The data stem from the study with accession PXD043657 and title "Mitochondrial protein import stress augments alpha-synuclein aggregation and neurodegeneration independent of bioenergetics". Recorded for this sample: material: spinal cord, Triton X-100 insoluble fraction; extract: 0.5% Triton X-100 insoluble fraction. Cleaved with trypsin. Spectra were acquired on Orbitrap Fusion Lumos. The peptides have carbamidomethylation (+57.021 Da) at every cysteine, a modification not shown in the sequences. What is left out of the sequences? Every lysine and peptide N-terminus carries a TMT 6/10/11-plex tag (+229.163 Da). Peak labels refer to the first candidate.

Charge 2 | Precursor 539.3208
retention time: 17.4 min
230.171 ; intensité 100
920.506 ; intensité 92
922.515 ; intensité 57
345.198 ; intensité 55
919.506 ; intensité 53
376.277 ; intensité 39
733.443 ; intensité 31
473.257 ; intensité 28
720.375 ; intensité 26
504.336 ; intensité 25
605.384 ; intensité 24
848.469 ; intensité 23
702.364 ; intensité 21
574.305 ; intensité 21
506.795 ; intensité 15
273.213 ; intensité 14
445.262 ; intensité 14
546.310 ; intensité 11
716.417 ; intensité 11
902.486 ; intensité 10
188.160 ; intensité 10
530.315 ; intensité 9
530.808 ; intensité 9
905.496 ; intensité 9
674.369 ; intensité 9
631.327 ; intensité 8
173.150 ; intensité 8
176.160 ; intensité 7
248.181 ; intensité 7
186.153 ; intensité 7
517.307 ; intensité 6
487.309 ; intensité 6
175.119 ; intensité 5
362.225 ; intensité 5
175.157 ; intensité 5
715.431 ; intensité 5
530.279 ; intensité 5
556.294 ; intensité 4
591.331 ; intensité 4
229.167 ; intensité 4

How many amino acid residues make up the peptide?
7 residues in total.

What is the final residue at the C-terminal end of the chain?
Lysine, K.

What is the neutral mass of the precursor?
From (m/z − 1.00728) × 2 we get 1076.627 Da.

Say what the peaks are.
376.28: y1, 504.34: y3, 574.31: b4, 631.33: b5, 702.36: b6, 487.31: y3-17, 556.29: b4-18, 546.31: a4, 674.37: a6, 530.32: p-18^2, 530.81: p-17^2, 230.17: whole tag

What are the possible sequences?
EASGGAK (0.85)

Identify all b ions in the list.
b4, b5 and b6.